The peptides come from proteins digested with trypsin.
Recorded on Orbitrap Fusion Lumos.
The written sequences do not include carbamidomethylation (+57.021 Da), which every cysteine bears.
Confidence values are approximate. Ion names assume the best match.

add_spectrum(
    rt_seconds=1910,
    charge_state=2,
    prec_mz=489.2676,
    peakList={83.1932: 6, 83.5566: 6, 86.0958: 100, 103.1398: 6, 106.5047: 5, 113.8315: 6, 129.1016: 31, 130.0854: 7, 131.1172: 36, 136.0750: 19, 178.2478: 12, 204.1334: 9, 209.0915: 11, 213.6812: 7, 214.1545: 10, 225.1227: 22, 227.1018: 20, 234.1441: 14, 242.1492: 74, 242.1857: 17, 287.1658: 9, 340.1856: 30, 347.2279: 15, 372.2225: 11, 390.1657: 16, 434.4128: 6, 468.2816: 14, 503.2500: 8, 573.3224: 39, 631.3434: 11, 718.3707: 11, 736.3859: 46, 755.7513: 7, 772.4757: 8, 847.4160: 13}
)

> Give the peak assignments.
imm. L/I (86.10); imm. Y (136.08); int PE-18 (209.09); a2 (214.15); b2-17 (225.12); int PE (227.10); y2 (234.14); b2 (242.15); int LK (242.19); y5(2+) (287.17); int PEL (340.19); y3 (347.23); int YPE (390.17); int PELK (468.28); int YPEL (503.25); y5 (573.32); y6-18 (718.37); y6 (736.39); y7-17 (847.42)

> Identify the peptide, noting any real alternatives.
1) IQYPELKS (prob. 0.99)